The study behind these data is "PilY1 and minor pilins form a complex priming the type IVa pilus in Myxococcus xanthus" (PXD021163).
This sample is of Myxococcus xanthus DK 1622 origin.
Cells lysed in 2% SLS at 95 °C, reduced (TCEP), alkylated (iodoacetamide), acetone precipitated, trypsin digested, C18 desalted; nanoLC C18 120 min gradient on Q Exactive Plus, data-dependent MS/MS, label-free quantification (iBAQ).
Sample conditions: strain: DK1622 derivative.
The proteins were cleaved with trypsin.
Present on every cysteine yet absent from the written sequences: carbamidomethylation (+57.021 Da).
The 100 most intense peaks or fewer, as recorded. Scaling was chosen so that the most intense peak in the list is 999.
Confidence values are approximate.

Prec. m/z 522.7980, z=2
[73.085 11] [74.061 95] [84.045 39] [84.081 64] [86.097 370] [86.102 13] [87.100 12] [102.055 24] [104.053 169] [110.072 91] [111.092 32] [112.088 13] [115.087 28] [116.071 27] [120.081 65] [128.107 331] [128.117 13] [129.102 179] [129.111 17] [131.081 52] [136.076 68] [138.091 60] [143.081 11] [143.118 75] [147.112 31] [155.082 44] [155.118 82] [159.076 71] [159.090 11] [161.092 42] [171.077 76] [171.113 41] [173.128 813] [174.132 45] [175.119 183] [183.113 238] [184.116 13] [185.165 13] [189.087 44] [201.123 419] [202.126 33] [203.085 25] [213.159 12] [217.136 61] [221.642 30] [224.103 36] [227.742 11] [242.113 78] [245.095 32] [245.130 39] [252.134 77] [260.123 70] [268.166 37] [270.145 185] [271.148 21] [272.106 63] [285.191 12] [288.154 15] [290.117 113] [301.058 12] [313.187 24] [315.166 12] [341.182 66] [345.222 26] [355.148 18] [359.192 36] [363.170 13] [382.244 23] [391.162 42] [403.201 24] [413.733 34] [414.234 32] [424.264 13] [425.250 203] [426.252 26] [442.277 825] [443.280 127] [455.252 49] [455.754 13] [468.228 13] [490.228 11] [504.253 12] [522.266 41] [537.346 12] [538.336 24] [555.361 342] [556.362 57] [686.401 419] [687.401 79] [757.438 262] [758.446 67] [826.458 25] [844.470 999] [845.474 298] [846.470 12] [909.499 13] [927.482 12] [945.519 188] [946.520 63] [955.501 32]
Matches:
  VTSAMLPGLR (very strong)
Modifications: none; Error: +1.6 ppm; Share of listed intensity explained: 82%; Bonds covered: 8 of 9; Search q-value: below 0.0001; Order taken from the database: G8-L9
Assigned peaks: {"74.06": "Imm-T", "86.10": "Imm-L/I", "87.10": "Imm-L/I 13C", "104.05": "Imm-M", "112.09": "Imm-R-NH3", "131.08": "internal SA-CO", "143.12": "internal GL-CO", "155.08": "internal PG", "159.08": "internal SA", "161.09": "internal TS-CO", "171.08": "internal TS-H2O", "171.11": "internal GL", "173.13": "a2", "174.13": "a2 13C", "175.12": "y1", "183.11": "b2-H2O", "184.12": "b2-H2O 13C", "189.09": "internal TS", "201.12": "b2", "202.13": "b2 13C", "203.09": "internal AM", "217.14": "internal ML-CO", "242.11": "internal TSA-H2O", "245.13": "internal ML", "260.12": "internal TSA", "268.17": "internal LPG", "270.15": "b3-H2O", "271.15": "b3-H2O 13C", "272.11": "internal SAM-H2O", "288.15": "b3", "290.12": "internal SAM", "341.18": "b4-H2O", "345.22": "y3", "359.19": "b4", "391.16": "internal TSAM", "403.20": "internal SAML", "413.73": "y8-H2O 2+", "414.23": "y8-H2O 2+ 13C", "424.26": "y4-H2O", "425.25": "y4-NH3", "426.25": "y4-NH3 13C", "442.28": "y4", "443.28": "y4 13C", "490.23": "b5", "538.34": "y5-NH3", "555.36": "y5", "556.36": "y5 13C", "686.40": "y6", "687.40": "y6 13C", "757.44": "y7", "758.45": "y7 13C", "826.46": "y8-H2O", "844.47": "y8", "845.47": "y8 13C", "846.47": "y8 13C2", "945.52": "y9", "946.52": "y9 13C"}